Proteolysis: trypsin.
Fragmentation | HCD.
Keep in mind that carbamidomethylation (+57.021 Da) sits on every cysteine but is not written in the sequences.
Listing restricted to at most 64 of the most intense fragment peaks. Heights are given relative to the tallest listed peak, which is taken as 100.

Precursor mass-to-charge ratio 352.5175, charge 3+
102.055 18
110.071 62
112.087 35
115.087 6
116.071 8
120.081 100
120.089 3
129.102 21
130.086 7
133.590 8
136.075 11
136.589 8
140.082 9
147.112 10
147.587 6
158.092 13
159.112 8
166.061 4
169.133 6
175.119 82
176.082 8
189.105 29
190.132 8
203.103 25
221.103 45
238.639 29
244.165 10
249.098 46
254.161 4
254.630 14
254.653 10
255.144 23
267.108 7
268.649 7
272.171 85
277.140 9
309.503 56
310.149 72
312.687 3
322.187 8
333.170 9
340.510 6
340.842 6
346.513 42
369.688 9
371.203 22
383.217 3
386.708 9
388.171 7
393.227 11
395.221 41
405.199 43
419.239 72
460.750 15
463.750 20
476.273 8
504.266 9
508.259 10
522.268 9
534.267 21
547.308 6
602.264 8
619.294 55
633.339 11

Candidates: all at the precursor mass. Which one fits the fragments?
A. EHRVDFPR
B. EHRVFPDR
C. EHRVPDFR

Answer A: EHRVDFPR.

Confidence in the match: 99%
Interpreted peaks: 120.081 F immonium, 272.171 y2, 175.119 y1, 419.239 y3, 310.149 b5-H2O²⁺, 110.071 H immonium, 309.503 y7³⁺, 619.294 b5-H2O, 249.098 b2-H2O, 405.199 b3-H2O, 346.513 parent-H2O³⁺, 395.221 y6²⁺, 112.087 R-NH3 immonium, 203.103 b3-H2O²⁺, 255.144 y2-NH3, 371.203 internal-RVD, 534.267 y4, 463.750 y7²⁺, 102.055 a1, 158.092 y1-NH3, 633.339 y5, 508.259 internal-HRVD, 386.708 y6-NH3²⁺, 504.266 b4-H2O, 136.589 y2²⁺, 267.108 b2, 254.161 y2-H2O